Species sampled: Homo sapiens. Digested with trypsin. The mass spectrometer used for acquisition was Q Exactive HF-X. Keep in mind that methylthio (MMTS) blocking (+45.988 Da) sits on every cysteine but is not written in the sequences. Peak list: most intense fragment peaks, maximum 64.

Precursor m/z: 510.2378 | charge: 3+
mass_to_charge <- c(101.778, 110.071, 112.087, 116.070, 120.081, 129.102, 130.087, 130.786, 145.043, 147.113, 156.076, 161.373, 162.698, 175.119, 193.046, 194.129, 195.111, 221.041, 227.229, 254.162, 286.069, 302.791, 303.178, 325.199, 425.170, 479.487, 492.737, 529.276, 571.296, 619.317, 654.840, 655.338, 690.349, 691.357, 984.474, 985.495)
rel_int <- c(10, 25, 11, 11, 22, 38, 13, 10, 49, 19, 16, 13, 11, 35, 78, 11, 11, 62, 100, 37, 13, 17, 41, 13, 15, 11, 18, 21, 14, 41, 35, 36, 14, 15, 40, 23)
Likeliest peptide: CAAPRPPSSSPEQR
Probability correct: 99%
Modifications: only the fixed ones
Theoretical neutral mass: 1527.6922 Da
Bond coverage: 7 of 13
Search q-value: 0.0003
Source protein: Serine/threonine-protein phosphatase 6 regulatory subunit 3 (PPP6R3, Q5H9R7)
Protein positions: 844-857
Protein's organism: Homo sapiens
Observed mass: 1527.692 Da
Peak annotations: 112.087 = imm(R-NH3), 175.119 = y1, 193.046 = a2, 195.111 = internal-PP, 221.041 = b2, 254.162 = internal-PR, 303.178 = y2, 325.199 = internal-APR, 492.737 = y9²⁺, 529.276 = y4, 619.317 = y11²⁺, 654.840 = y12²⁺, 655.338 = y12²⁺ 13C, 690.349 = y13²⁺, 984.474 = y9